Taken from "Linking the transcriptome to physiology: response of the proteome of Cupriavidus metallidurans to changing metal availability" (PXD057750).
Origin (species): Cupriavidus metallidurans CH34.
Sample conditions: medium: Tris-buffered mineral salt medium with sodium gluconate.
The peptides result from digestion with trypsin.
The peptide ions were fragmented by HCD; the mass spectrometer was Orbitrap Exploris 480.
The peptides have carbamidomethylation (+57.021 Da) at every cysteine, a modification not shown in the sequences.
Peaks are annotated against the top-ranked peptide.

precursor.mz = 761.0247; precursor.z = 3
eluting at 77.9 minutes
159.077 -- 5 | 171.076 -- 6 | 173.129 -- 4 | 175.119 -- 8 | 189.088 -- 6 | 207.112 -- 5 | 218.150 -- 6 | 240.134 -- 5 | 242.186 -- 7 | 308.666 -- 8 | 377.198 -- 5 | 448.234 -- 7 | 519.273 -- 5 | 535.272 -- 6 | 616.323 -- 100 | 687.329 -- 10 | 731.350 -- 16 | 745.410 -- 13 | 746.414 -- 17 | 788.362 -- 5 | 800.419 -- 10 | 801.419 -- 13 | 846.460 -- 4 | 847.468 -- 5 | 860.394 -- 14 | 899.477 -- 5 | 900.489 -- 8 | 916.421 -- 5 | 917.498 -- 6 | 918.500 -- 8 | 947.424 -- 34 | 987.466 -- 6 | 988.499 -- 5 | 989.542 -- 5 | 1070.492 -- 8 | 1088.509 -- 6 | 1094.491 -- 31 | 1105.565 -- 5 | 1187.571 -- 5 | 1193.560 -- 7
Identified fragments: 175.119 is y1 +R, 377.198 is y3 +MA, 448.234 is y4 +A, 519.273 is y5 +A, 616.323 is y6 +P, 308.666 is y6++, 731.350 is y7 +D, 860.394 is y8 +E, 947.424 is y9 +S, 1094.491 is y10 +F, 1193.560 is y11 +V, 242.186 is b2 +LK, 788.362 is b7, 916.421 is b8 +Q, 987.466 is b9 +A, 1088.509 is b10 +T, 1187.571 is b11 +V, 1070.492 is b10-H2O, 240.134 is PAA internal
Peptide matches: {"LKQGDMDQATVFSEDPAAMAR": "99%"}
Calculated mass: 2280.0515 Da; Error: +0.4 ppm; Matched intensity: 65%; Backbone bonds with an ion: 14 of 20; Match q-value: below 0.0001; From protein: 1-(5-phosphoribosyl)-5-[(5-phosphoribosylamino)methylideneamino] imidazole-4-carboxamide isomerase (hisA, Q1LIB1); Residues: 17-37; Species: Cupriavidus metallidurans; Precursor neutral mass: 2280.052 Da; Residues whose order the peaks leave open: L1-K2, Q3-D7, M19-A20